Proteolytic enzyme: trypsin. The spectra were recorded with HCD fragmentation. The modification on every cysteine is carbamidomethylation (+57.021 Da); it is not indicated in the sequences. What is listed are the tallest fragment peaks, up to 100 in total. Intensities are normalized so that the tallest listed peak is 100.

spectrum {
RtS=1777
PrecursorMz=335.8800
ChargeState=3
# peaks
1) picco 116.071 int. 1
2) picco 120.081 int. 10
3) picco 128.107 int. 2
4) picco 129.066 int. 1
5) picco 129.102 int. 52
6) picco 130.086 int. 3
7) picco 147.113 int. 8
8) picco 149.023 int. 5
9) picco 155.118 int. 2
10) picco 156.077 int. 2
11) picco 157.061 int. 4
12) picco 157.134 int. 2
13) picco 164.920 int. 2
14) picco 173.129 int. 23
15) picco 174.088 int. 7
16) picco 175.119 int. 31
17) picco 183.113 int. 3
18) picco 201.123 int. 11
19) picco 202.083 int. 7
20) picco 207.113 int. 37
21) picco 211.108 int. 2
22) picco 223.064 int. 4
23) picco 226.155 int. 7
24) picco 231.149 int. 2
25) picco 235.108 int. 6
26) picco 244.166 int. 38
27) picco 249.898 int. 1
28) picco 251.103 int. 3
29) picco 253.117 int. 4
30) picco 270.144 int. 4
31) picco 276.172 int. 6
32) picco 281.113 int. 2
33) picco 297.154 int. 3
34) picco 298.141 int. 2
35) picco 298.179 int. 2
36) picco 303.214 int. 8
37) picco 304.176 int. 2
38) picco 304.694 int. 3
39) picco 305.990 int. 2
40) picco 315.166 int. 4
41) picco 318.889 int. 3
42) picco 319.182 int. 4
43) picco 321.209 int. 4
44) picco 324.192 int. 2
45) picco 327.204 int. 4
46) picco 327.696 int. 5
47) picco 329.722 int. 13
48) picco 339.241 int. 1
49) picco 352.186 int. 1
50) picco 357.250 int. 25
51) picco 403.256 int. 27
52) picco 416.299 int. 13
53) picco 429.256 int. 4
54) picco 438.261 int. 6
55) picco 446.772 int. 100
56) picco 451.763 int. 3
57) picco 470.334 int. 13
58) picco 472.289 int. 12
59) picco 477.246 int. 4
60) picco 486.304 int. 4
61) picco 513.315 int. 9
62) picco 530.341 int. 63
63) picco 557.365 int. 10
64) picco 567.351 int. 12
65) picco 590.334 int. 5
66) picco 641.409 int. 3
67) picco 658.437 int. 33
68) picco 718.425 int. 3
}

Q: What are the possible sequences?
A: ISFKNLKR - confident, 99%

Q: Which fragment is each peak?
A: 120.081 imm F, 173.129 a2, 175.119 y1, 183.113 b2-H2O, 201.123 b2, 207.113 internal SF-CO, 235.108 internal SF, 276.172 internal FK, 303.214 y2, 321.209 y5-NH3++, 329.722 y5++, 403.256 y6++, 416.299 y3, 438.261 y7-NH3++, 446.772 y7++, 477.246 internal SFKN, 513.315 y4-NH3, 530.341 y4, 590.334 b5, 641.409 y5-NH3, 658.437 y5

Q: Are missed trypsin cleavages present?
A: n = 2; after K4 and K7.

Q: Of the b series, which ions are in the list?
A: b2 and b5.

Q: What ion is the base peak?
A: Assignment for m/z 446.772: y7++, i.e. the last 7 residues (SFKNLKR), charge 2+.